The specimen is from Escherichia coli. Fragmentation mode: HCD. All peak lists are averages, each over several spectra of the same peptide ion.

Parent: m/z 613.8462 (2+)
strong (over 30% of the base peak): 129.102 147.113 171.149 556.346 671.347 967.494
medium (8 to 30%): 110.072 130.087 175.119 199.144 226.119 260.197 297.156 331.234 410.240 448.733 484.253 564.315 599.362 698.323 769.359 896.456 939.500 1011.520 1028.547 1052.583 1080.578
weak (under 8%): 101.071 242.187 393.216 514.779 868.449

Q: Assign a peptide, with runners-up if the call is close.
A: VVNSRDPQALK, probability 0.99

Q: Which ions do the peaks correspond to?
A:
imm. Q	101.071
y1-H2O	129.102
y1-NH3	130.087
y1	147.113
a2	171.149
b2	199.144
internal PQ	226.119
y2-H2O	242.187
y2	260.197
internal PQA	297.156
y3	331.234
internal PQAL	410.240
b8^2+	448.733
b9^2+	484.253
y9^2+	514.779
y5	556.346
y10^2+	564.315
b6	671.347
b8	896.456
a9	939.500
b9	967.494
y9-NH3	1011.520
y9	1028.547
a10	1052.583
b10	1080.578

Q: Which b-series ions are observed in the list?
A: b2, b6, b8, b9 and b10.

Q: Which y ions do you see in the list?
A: y1, y2, y3, y5, y9 and y10.